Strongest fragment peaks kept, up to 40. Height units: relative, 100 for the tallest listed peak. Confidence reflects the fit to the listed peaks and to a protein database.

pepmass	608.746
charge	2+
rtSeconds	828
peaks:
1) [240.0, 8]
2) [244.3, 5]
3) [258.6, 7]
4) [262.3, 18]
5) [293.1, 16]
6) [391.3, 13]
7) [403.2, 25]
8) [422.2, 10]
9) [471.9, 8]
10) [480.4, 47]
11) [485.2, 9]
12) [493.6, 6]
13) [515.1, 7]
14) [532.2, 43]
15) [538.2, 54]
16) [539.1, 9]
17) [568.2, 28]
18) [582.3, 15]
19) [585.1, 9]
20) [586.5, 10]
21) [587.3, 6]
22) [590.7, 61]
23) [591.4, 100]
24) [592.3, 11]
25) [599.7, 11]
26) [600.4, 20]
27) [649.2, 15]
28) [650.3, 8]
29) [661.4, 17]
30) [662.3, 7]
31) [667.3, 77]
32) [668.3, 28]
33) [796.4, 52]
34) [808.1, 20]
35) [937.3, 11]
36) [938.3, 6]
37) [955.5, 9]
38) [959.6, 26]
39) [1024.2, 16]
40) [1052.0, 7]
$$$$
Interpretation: EQYEEM(ox)ESR
Reliability: 99%
Theoretical neutral mass: 1215.4714 Da
Intensity explained: 53%
Cleavages seen: 6 of 8
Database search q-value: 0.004
Observed mass: 1215.477 Da
Residues whose order the peaks leave open: E1-Q2, S8-R9
Fragment ions: 667.3 y5+ | 538.2 y4+ | 796.4 y6+ | 480.4 y7++ | 532.2 b4-H2O+ | 668.3 y5+ isotope | 959.6 y7+ | 403.2 b3-H2O+ | 262.3 y2+ | 661.4 b5-H2O+ | 391.3 y3+ | 599.7 p-H2O++ | 937.3 b7-H2O+ | 955.5 b7+ | 539.1 y4+ isotope | 240.0 b2-H2O+ | 244.3 y2-H2O+

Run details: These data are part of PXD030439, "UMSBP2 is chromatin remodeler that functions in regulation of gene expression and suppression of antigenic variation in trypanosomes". Taxonomy: Trypanosoma brucei. Experimental condition: material: cell lysate; treatment: affinity pull-down with TbUMSBP2 bait; extract: high-salt eluate, SDS-PAGE gel band, tryptic digest. The protease used was trypsin. Fragmentation: CID; instrument: LTQ Orbitrap. Fragment m/z values are accurate only to about 0.5.